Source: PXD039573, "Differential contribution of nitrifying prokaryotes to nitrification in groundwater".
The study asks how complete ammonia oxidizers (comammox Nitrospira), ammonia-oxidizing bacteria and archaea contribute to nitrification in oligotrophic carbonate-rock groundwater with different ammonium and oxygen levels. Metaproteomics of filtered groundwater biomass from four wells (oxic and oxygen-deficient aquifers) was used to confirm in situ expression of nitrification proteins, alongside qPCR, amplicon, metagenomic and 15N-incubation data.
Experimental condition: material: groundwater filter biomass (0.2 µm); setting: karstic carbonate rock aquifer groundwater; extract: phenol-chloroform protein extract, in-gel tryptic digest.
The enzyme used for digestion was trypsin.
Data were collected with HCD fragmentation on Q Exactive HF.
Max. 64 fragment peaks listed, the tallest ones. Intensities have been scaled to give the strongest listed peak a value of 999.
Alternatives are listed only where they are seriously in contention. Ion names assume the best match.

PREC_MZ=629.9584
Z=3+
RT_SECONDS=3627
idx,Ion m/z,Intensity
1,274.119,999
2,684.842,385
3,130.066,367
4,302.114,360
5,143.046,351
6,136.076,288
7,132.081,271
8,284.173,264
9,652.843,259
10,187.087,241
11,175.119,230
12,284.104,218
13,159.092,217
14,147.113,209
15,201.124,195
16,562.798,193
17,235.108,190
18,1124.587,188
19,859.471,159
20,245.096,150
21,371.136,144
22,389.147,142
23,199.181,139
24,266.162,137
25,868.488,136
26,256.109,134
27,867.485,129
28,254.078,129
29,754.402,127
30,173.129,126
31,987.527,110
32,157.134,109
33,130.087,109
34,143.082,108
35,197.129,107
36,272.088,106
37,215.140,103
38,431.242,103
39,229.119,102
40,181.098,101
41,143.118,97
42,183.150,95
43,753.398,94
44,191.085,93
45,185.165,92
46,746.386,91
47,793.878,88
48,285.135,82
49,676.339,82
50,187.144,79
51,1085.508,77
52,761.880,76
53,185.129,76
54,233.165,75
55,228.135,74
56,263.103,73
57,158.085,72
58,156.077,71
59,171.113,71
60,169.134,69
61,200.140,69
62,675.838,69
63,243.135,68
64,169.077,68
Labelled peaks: y1 = 147.113 | y2 = 284.173 | y3 = 431.242 | y6 = 746.386 | y7 = 859.471 | y8 = 987.527 | y9 = 1124.587 | y9^2 = 562.798 | y11^2 = 684.842 | y13^2 = 793.878 | b2 = 302.114 | b3 = 389.147 | y1-NH3 = 130.087 | y2-H2O = 266.162 | y11-CH4SO^2 = 652.843 | y11-H2O^2 = 675.838 | y13-CH4SO^2 = 761.880 | b2-H2O = 284.104 | b3-H2O = 371.136 | a2 = 274.119 | internal SL-CO = 173.129 | internal SL = 201.124 | internal LD = 229.119 | internal PM[Oxidation] = 245.096 | internal FH = 285.135 | imm. W = 159.092 | y11-H2O^2 13C = 676.339
Match: DWSMPM[Oxidation]HQLDSLFHK
Estimated confidence: almost certain
Runners-up: n/a
Elemental formula: C84H122N22O24S2
Calculated monoisotopic mass: 1886.8444 Da
Error: +4.8 ppm
Explained intensity: 52%
Bond coverage: 10 of 14
Residues whose order the peaks leave open: D1-W2, P5-M6, D10-L12